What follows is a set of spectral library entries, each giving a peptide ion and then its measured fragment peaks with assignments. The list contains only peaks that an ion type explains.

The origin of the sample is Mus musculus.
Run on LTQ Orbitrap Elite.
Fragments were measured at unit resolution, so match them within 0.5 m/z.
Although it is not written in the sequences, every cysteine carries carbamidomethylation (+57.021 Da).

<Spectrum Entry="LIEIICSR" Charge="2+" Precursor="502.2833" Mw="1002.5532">
<x>199.14 227.12 262.22 356.13 389.19 422.20 423.12 445.96 469.26 470.18 493.27 535.26 536.28 582.36 648.36 649.29 777.41 778.35 801.46</x>
<h>23 25 4 18 4 19 3 4 18 2 14 34 3 12 26 2 100 12 3</h>
<ann>"a2" "b2" "y2" "b3" "y6^2" "y3" "y3 isotope" "y7^2" "b4" "b4 isotope" "precursor-H2O^2" "y4" "y4 isotope" "b5" "y5" "y5 isotope" "y6" "y6 isotope" "a7"</ann>
</Spectrum>
P(correct): 99%

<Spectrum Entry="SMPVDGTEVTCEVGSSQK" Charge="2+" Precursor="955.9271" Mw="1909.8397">
<x>506.44 605.39 799.60 838.16 847.33 894.45 895.51 898.52 995.47 999.55 1000.66 1094.72 1095.83 1223.81 1224.88 1381.62 1382.77 1387.77</x>
<h>7 4 2 15 100 5 3 3 8 2 1 2 2 3 1 4 3 3</h>
<ann>"y5" "y6" "b8-H2O" "y16-H2O^2" "y16^2" "y8" "y8 isotope" "b9-H2O" "y9" "b10-H2O" "b10-H2O isotope" "y10" "y10 isotope" "y11" "y11 isotope" "y13" "y13 isotope" "b13-H2O"</ann>
</Spectrum>
P(correct): 99%